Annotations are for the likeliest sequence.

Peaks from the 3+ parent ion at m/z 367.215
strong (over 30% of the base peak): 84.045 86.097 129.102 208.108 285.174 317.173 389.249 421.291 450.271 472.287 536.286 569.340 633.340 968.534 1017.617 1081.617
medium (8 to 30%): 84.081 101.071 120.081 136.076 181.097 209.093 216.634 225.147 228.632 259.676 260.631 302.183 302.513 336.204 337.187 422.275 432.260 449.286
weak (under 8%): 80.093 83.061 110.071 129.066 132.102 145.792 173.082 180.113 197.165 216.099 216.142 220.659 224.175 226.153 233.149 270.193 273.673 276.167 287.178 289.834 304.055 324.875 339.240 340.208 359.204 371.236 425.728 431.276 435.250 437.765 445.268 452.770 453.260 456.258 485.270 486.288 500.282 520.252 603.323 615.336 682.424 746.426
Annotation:
y1 132.102
y2 233.149
y3 389.249
y4 536.286
y5 633.340
y5²⁺ 317.173
y6 746.426
y7²⁺ 437.765
y8²⁺ 486.288
b8 968.534
y3-H2O 371.236
y4-CH4SO 472.287
y5-CH4SO 569.340
y5-CH4SO²⁺ 285.174
y6-CH4SO 682.424
b2-H2O 208.108
b2-NH3 209.093
b3-H2O 336.204
b3-NH3 337.187
b4-H2O 449.286
b4-NH3 450.271
b4-H2O²⁺ 225.147
b5-H2O²⁺ 273.673
b7-NH3²⁺ 425.728
a1 101.071
int PK 226.153
int PKL 339.240
immonium Q-NH3 84.045
immonium K-NH3 84.081
immonium L/I 86.097
Candidate: QPKLPM[Oxidation]RTL [0.99]
Modified residues: oxidation on M6; Molecular formula: C48H86N14O13S; Intensity explained: 60%; Bond coverage: 8 of 8; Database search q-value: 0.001; Taxon: Homo sapiens; Observed mass: 1098.623 Da

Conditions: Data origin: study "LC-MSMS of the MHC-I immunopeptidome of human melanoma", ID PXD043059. Organism: Homo sapiens. Recorded for this sample: extract: MHC class I immunoprecipitated peptides. Protease digestion: not performed. Instrument: orbitrap.